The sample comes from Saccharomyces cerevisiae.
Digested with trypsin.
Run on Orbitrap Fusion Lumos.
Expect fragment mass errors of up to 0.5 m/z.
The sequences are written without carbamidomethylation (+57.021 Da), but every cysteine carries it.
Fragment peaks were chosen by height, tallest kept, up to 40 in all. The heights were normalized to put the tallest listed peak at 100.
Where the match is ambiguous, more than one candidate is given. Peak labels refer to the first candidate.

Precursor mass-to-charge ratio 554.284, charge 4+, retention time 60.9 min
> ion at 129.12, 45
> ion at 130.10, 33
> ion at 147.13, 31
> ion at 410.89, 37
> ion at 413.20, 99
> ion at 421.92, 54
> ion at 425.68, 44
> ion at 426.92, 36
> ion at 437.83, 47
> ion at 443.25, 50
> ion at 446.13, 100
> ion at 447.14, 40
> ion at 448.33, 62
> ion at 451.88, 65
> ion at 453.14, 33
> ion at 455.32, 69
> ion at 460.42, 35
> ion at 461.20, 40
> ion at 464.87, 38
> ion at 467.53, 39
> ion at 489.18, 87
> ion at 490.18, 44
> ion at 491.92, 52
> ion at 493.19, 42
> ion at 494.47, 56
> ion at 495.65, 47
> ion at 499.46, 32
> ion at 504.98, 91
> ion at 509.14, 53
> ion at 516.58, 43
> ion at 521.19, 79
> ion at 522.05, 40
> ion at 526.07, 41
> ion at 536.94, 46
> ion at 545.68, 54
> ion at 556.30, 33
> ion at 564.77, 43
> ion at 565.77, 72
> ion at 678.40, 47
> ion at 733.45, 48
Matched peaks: y1 (147.13), b9(2+) (565.77)
Ranking: {"QQEHQPPRKSSLET[+79.9663]IVEK": "20%", "QQEHQPPRKS[+79.9663]SLETIVEK": "15%", "QQEHQPPRKSS[+79.9663]LETIVEK": "15%"}
The site of the modification is ambiguous.
Measured neutral mass: 2213.107 Da